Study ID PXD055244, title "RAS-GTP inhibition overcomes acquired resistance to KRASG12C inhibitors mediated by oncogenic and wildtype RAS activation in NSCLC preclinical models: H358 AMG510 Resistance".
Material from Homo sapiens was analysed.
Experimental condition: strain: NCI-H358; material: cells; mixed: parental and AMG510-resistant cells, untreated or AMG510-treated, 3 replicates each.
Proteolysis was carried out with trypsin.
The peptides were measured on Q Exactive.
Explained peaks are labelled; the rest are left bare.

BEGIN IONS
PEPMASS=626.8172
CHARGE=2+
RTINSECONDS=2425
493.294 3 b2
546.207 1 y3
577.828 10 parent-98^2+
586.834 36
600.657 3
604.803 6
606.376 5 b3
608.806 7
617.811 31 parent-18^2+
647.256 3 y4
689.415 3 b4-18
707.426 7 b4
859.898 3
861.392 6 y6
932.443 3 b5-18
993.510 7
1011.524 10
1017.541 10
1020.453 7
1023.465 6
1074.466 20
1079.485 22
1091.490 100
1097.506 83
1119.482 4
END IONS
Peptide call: (+304.21)-STLTY(+79.97)QR - secure, 99%
Formula: C45[13C]7H87N12[15N]2O19P
Monoisotopic mass: 1251.6185 Da
Bond coverage: 4 of 6
Precursor neutral mass: 1251.620 Da
Order taken from the database: Y5-R7